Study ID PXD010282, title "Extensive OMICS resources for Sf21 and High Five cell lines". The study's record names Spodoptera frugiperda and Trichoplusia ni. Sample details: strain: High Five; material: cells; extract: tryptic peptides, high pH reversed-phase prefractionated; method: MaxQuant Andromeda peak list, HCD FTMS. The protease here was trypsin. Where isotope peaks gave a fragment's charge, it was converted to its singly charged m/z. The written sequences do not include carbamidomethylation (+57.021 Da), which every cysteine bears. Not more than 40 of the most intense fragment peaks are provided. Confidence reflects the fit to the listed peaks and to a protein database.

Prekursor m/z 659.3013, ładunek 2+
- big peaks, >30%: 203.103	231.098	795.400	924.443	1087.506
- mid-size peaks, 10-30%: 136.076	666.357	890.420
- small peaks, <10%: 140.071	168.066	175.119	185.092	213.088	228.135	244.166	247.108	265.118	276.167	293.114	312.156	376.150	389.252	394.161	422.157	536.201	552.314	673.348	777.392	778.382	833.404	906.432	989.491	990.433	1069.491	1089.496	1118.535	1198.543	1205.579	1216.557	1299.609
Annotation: 175.12 [y1] | 276.17 [y2] | 389.25 [y3] | 552.31 [y4] | 666.36 [y5] | 795.40 [y6] | 924.44 [y7] | 1087.51 [y8] | 1216.56 [y9] | 231.10 [b2] | 394.16 [b3] | 777.39 [y6-H2O] | 906.43 [y7-H2O] | 1069.49 [y8-H2O] | 1198.54 [y9-H2O] | 213.09 [b2-H2O] | 376.15 [b3-H2O] | 203.10 [a2] | 265.12 [int(EY-CO)] | 293.11 [int(EY)] | 422.16 [int(EYE)] | 536.20 [int(YEEN)] | 136.08 [imm Y]
Sequence: TEYEENYLTR
Chance of being right: 0.99
Mods: none | Calculated monoisotopic mass: 1316.5885 Da | Error: -0.3 ppm | Backbone bonds with an ion: 9 of 9 | Measured neutral mass: 1316.588 Da | Order not fixed by the main ion series: none